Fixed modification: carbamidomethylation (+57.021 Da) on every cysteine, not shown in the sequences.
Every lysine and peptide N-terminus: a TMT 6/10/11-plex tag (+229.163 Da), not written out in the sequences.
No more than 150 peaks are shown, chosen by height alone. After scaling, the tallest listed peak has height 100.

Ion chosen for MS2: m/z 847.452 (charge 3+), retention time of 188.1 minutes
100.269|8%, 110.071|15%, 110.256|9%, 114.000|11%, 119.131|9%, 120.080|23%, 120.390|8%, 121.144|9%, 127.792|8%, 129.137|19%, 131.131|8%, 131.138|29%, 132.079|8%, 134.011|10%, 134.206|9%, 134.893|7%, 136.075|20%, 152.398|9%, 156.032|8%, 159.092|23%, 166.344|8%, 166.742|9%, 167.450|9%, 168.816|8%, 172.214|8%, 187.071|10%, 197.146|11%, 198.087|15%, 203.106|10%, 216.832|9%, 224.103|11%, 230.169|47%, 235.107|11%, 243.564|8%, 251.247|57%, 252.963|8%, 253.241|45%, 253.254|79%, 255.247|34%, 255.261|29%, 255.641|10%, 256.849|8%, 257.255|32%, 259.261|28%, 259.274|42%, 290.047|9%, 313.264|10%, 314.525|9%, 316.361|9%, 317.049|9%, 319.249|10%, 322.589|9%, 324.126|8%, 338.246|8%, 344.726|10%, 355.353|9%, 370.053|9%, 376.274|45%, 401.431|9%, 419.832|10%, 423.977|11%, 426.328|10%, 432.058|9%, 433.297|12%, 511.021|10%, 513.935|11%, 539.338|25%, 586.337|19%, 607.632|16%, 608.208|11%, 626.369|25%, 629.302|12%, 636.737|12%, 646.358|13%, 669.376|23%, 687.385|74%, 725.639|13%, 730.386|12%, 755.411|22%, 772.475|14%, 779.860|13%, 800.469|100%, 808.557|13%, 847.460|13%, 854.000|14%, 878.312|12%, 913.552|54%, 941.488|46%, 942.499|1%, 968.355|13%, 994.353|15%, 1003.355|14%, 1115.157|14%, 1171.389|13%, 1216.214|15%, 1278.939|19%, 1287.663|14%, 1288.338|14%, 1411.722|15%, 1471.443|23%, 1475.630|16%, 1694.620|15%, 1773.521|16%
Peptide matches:
  EVQTLIGEGCALVWESYK, probability 99%
Formula: C109[13C]8H184N24[15N]2O34S; Monoisotopic mass: 2539.3398 Da; Protein match: Dynein heavy chain 1, cytosolic (MGAL_10B092103, A0A8B6BSM2); Residues whose order the peaks leave open: E1-Q3, G7-V13
Peak annotations: 129.14 tag reporter | 131.13 tag reporter | 131.14 tag reporter | 136.08 imm Y | 159.09 imm W | 230.17 cleaved tag | 376.27 y1 | 539.34 y2 | 586.34 b3 | 626.37 y3 | 669.38 b4-H2O | 687.39 b4 | 755.41 y4 | 772.48 a5 | 800.47 b5 | 913.55 b6 | 941.49 y5 | 942.50 y5 isotope

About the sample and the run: Species sampled: Mytilus galloprovincialis. Experimental condition: material: oocytes; multiplexed conditions: seawater control, DMSO 1.5 M, ethylene glycol 1.5 M, each cryoprotectant with flash freezing or monitored slow freezing; fraction: 5. Protease: trypsin. The peptides were measured on LTQ Orbitrap Elite.